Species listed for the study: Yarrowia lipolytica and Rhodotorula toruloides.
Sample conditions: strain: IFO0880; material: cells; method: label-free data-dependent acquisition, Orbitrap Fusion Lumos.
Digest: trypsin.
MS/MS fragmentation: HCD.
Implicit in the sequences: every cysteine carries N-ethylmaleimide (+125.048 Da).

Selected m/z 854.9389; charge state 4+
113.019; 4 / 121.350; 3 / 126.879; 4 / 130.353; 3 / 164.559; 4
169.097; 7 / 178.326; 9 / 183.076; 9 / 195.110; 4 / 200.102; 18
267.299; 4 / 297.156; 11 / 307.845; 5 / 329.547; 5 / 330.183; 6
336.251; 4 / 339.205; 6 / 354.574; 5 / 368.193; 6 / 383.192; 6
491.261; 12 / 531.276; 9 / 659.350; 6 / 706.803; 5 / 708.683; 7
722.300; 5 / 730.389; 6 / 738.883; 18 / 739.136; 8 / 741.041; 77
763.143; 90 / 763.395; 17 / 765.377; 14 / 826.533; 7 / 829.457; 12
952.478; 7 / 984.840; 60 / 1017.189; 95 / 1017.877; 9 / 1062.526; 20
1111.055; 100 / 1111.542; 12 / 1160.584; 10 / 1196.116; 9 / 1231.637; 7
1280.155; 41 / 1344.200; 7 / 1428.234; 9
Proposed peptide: AQPAPPPAQPAAVPPTAQARPFSQFQPHPGMAR (prob. 90%)
Intensity explained: 70% | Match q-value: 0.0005 | Neutral mass: 3415.726 Da | Order not fixed by the main ion series: A1-Q2, P15-Q26, P27-H28, P29-R33
Fragment matches:
int(PA)	169.097
b2-NH3+	183.076
b2+	200.102
b3+	297.156
int(PAAV)	339.205
b4+	368.193
y7++	383.192
int(PPPAQ)	491.261
y5+	531.276
b7+	659.350
y19+++	708.683
b8+	730.389
y20+++	741.041
y7+	765.377
y27+++	952.478
y28+++	984.840
y29+++	1017.189
y19++	1062.526
y20++	1111.055
y21++	1160.584
y22++	1196.116
y23++	1231.637
y24++	1280.155
y25++	1344.200
y27++	1428.234